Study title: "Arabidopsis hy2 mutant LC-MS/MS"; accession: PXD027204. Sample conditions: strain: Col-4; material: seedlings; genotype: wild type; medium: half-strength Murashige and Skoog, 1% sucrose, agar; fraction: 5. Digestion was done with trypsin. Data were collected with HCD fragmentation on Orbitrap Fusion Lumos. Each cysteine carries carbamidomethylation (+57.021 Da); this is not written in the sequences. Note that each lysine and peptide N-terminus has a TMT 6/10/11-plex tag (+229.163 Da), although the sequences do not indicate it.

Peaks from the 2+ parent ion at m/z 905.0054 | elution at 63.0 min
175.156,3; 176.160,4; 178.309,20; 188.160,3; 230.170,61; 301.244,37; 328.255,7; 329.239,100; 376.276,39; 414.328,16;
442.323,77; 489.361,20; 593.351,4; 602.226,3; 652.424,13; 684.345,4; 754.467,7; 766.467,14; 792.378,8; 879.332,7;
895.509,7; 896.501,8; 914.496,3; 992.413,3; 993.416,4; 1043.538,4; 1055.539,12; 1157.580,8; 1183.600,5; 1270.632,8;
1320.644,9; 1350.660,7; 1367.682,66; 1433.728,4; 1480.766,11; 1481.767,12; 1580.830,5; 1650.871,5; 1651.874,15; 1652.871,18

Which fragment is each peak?
tag ion = 230.170, a1 = 301.244, b1 = 329.239, y1 = 376.276, a2 = 414.328, b2 = 442.323, y2 = 489.361, internal PSQCE = 602.226, y3 = 652.424, y9(2+) = 684.345, b5 = 754.467, y4 = 766.467, y5 = 895.509, b6 = 914.496, b7 = 1043.538, y6 = 1055.539, b8 = 1157.580, y7 = 1183.600, y8 = 1270.632, b9 = 1320.644, y9-NH3 = 1350.660, y9 = 1367.682, b10 = 1433.728, y10 = 1480.766, y10 iso1 = 1481.767

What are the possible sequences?
1. VIPSQCENYIK (0.99)

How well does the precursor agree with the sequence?
The calculated value is m/z 905.0027, and the resulting error is +3.0 ppm.